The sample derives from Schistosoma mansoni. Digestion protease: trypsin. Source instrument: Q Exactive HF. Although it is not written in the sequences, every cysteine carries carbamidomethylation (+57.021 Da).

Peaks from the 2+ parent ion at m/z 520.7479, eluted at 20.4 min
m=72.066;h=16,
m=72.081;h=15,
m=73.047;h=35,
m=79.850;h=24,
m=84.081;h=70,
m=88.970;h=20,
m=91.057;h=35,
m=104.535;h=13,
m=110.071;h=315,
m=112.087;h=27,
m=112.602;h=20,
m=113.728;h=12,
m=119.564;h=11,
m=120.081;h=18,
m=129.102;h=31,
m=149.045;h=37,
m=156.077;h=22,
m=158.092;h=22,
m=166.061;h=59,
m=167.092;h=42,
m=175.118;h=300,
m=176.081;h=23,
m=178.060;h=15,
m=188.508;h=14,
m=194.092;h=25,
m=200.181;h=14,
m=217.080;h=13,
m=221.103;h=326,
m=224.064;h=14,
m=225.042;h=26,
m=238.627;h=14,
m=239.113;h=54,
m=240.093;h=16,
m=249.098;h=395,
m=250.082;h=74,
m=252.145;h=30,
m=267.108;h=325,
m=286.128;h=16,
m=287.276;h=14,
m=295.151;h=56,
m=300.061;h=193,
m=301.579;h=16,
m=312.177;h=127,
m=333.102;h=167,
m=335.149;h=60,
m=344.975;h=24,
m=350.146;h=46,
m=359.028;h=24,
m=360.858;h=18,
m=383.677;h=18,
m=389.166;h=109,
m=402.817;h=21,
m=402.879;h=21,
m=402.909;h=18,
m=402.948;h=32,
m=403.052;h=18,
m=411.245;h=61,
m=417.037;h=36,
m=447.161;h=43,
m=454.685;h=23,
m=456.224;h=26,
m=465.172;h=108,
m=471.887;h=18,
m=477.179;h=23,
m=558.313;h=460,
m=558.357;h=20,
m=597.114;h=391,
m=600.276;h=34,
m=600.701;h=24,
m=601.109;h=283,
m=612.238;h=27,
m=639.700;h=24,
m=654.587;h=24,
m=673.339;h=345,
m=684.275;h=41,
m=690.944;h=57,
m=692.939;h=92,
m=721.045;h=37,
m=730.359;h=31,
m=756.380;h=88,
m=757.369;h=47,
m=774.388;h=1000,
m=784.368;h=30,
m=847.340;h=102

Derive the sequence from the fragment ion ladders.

The precursor ion at m/z 520.7479 carries charge 2+, so its neutral mass is 1039.481 Da.

Reading from the C-terminal end, the y series starts at water plus a proton (19.018):
y1 175.118: +156.100 = R
y2 312.177: +137.059 = H
y3 411.245: +99.068 = V
y4 558.313: +147.068 = F
y5 673.339: +115.026 = D
y6 774.388: +101.049 = T
The gap from the last y ion to the whole peptide (MH+) is 266.10, which corresponds to a gap that could be E + H

From these steps alone: {266.10}TDFVHR.

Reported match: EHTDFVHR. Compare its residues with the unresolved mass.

Gap 266.10 -> EH (266.102)
Calculated mass 1039.484 Da; observed 1039.481 Da.

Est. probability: 99%
Assignments: 72.081 -> imm V, 110.071 -> imm H, 112.087 -> imm R-NH3, 120.081 -> imm F, 158.092 -> y1-NH3, 175.118 -> y1, 217.080 -> int(TD), 239.113 -> a2, 249.098 -> b2-H2O, 267.108 -> b2, 295.151 -> y2-NH3, 312.177 -> y2, 350.146 -> b3-H2O, 411.245 -> y3, 456.224 -> y7++, 465.172 -> b4-H2O, 558.313 -> y4, 612.238 -> b5-H2O, 673.339 -> y5, 756.380 -> y6-H2O, 774.388 -> y6